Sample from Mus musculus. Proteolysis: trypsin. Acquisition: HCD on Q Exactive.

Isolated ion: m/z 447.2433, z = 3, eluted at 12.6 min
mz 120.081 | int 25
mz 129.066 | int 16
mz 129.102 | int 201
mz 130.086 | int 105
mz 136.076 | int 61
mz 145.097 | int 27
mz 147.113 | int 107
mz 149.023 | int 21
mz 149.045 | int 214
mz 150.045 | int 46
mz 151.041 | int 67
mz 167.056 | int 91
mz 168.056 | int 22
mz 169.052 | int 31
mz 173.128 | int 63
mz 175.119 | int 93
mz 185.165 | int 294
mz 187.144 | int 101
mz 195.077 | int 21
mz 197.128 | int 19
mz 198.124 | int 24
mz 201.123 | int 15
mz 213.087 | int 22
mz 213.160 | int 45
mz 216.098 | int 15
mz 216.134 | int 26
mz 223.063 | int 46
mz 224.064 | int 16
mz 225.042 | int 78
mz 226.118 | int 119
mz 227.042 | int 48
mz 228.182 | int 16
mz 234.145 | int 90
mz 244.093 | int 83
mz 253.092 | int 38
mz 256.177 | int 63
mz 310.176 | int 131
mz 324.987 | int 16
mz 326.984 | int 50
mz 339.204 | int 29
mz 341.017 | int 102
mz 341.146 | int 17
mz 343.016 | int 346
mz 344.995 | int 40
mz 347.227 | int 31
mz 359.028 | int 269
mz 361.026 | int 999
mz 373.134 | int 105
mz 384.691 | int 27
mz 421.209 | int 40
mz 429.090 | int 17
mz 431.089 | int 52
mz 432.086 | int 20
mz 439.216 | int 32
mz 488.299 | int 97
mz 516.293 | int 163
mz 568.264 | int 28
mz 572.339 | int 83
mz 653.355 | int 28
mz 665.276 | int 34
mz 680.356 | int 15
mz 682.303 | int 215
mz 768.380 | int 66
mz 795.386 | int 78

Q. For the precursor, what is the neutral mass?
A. It comes to 1338.708 Da, via (m/z − 1.00728) × 3.

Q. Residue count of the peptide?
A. Length: 11 residues.

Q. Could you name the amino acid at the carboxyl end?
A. Lysine, written K.

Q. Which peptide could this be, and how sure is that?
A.
1. RVPYHDPQISK, probability 99%

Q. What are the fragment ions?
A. 147.113 = y1 | 234.145 = y2 | 347.227 = y3 | 572.339 = y5 | 256.177 = b2 | 516.293 = b4 | 653.355 = b5 | 768.380 = b6 | 384.691 = b6²⁺ | 129.102 = y1-H2O | 130.086 = y1-NH3 | 216.134 = y2-H2O | 120.081 = b2-NH3²⁺ | 228.182 = a2 | 488.299 = a4 | 136.076 = immonium Y

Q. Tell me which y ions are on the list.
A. y1, y2, y3 and y5.

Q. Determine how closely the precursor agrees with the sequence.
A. The calculated m/z equals 447.2421; accordingly, the error equals +2.7 ppm.

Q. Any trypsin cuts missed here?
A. The enzyme failed to cut after R1, giving a count of 1.